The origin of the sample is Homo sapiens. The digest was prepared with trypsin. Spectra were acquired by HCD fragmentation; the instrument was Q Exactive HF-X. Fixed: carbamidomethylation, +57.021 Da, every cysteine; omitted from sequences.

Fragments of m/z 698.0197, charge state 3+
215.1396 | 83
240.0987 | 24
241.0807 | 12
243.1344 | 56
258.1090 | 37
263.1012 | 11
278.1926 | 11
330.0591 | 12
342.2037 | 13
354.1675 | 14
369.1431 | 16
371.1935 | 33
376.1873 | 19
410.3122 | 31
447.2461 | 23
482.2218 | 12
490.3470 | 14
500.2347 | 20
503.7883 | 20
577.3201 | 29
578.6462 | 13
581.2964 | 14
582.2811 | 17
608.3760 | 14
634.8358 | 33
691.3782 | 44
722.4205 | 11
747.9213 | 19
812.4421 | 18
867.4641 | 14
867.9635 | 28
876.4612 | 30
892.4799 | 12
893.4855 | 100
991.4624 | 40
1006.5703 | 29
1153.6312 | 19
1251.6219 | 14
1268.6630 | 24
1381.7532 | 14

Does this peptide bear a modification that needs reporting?
Yes, the peptide bears phosphorylation on S14, a heavy SILAC label on R16 and a SILAC label on K17.

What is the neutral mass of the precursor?
2091.037 Da, where the mass equals 3 times (m/z − 1.00728).

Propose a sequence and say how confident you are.
LEQEILDFIGNNES(+79.97)PR(+6.02)K(+4.03)
Confidence: high, 99%

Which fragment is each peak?
- 893.4855: y8-H3PO4
- 215.1396: a2
- 243.1344: b2
- 691.3782: y12-H3PO4++
- 991.4624: y8
- 258.1090: internal EQ
- 371.1935: b3
- 634.8358: y11-H3PO4++
- 410.3122: y3
- 1006.5703: y9-H3PO4
- 240.0987: internal EQ-H2O
- 1268.6630: y11-H3PO4
- 447.2461: y8-H3PO4++
- 503.7883: y9-H3PO4++
- 500.2347: b4
- 376.1873: internal LDF
- 747.9213: y13-H3PO4++
- 1153.6312: y10-H3PO4
- 812.4421: y14-H3PO4++
- 354.1675: b3-NH3
- 1381.7532: y12-H3PO4
- 608.3760: y5-H3PO4
- 1251.6219: y10
- 342.2037: internal ILD
- 482.2218: b4-H2O
- 263.1012: internal DF
- 722.4205: y6-H3PO4

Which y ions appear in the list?
y3, y8 and y10.